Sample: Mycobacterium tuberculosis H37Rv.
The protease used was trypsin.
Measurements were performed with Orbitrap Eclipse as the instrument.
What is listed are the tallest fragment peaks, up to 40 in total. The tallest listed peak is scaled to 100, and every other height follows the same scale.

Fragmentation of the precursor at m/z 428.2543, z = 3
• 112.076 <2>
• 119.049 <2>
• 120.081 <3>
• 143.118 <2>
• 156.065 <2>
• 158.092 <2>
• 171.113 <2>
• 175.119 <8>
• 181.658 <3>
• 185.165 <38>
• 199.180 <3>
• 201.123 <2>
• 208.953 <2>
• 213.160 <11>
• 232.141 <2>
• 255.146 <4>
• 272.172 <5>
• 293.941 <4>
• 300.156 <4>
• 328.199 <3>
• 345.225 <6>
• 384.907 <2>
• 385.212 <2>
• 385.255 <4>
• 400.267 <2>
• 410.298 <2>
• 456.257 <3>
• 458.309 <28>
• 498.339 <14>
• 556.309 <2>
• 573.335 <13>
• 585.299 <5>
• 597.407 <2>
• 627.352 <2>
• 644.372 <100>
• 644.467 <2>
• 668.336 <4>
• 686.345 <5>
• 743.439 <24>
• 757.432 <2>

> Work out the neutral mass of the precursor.
Computed: 1281.741 Da. Method: (m/z − 1.00728) × 3.

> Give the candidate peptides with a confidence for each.
RIDAETVILPR [99%]

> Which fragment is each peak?
158.092 (y1-NH3), 175.119 (y1), 255.146 (y2-NH3), 272.172 (y2), 385.255 (y3), 456.257 (b4), 498.339 (y4), 585.299 (b5), 597.407 (y5), 668.336 (b6-H2O), 686.345 (b6)
Probably mixed in: IVADILGR/2 at m/z 428.77, with 213.160 (b2), 232.141 (y2), 345.225 (y3), 458.309 (y4), 573.335 (y5), 644.372 (y6), 743.439 (y7)